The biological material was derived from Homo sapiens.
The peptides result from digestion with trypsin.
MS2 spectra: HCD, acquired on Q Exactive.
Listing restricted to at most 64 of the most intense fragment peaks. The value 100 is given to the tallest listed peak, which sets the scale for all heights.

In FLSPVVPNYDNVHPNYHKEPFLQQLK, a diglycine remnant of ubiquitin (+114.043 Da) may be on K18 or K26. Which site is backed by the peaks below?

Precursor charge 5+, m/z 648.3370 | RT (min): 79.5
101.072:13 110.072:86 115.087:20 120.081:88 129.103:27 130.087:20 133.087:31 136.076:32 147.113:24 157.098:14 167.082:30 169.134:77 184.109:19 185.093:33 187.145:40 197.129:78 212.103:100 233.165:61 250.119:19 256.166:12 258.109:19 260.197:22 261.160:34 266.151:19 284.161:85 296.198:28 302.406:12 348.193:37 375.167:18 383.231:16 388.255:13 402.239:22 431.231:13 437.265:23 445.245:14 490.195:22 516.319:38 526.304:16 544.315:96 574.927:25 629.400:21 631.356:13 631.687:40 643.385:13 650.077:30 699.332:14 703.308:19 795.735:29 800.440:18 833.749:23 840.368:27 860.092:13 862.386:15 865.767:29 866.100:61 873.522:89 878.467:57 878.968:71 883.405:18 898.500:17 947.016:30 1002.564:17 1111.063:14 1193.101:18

The residue carrying it is K18: FLSPVVPNYDNVHPNYHK[GG]EPFLQQLK. The observation of y_1 at 147.113, y_4 at 516.319 and y_7 at 873.522 is consistent with K18 and inconsistent with K26.

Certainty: high
Labelled peaks: 101.072 (imm Q), 110.072 (imm H), 120.081 (imm F), 129.103 (y_1-H2O), 130.087 (y_1-NH3), 136.076 (imm Y), 147.113 (y_1), 157.098 (internal-SP-CO), 167.082 (internal-SP-H2O), 169.134 (internal-PV-CO), 184.109 (internal-PN-CO), 185.093 (internal-SP), 197.129 (internal-PV), 212.103 (internal-PN), 233.165 (a_2), 260.197 (y_2), 261.160 (b_2), 266.151 (internal-SPV-H2O), 284.161 (internal-SPV), 296.198 (internal-PVV), 348.193 (b_3), 375.167 (internal-PNY), 383.231 (internal-SPVV), 388.255 (y_3), 437.265 (y_7++), 445.245 (b_4), 490.195 (internal-PNYD), 516.319 (y_4), 526.304 (b_5-H2O), 544.315 (b_5), 629.400 (y_5), 643.385 (b_6), 703.308 (internal-PNYDNV), 865.767 (y_20+++), 866.100 (y_20+++ isotope), 873.522 (y_7), 878.467 (y_13++), 878.968 (y_13++ isotope), 883.405 (internal-PNYHK[GG]E), 1002.564 (y_8), 1111.063 (y_17++)